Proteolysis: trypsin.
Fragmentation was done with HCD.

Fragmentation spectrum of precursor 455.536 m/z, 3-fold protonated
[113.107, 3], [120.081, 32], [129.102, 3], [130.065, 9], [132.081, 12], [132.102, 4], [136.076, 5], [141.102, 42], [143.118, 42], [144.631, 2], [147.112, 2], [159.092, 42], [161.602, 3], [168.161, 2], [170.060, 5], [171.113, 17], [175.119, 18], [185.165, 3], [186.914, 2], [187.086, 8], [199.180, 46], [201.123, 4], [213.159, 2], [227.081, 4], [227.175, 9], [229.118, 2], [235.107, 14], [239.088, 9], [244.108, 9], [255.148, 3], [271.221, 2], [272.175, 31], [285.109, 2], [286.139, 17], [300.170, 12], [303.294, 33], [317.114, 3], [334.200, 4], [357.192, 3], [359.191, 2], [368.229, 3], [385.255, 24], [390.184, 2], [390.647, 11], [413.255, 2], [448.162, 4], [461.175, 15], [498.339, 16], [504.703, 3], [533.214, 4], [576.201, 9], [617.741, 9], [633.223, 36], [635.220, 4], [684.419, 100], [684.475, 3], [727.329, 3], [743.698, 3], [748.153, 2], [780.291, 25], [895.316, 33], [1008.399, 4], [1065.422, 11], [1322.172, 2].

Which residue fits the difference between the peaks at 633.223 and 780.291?
The separation is 147.068, consistent with phenylalanine (F) at residue mass 147.068.

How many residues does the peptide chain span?
Peptide length = 11 residues.

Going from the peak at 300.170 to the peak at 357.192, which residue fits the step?
Observed difference: 57.022. Matching residue: glycine (G). Residue mass: 57.021.

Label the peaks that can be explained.
120.081 = immonium F; 159.092 = immonium W; 175.119 = y1; 272.175 = a2; 286.139 = internal GLD; 300.170 = b2; 317.114 = y5^2+; 357.192 = b3; 390.647 = y6^2+; 448.162 = y7^2+; 461.175 = y3; 504.703 = y8^2+; 533.214 = y9^2+; 576.201 = y4; 617.741 = y10-NH3^2+; 633.223 = y5; 780.291 = y6; 895.316 = y7; 1008.399 = y8; 1065.422 = y9

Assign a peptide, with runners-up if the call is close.
IWGLDFGDC[Methylthio]HR
Est. probability: 98%

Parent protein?
WD repeat-containing protein 3 (Wdr3, Q8BHB4), residues 616 to 626.

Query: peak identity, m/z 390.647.
The annotation at m/z 390.647 is y6^2+, which stands for the last 6 residues (FGDCHR), charge 2+.

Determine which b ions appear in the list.
b2 and b3.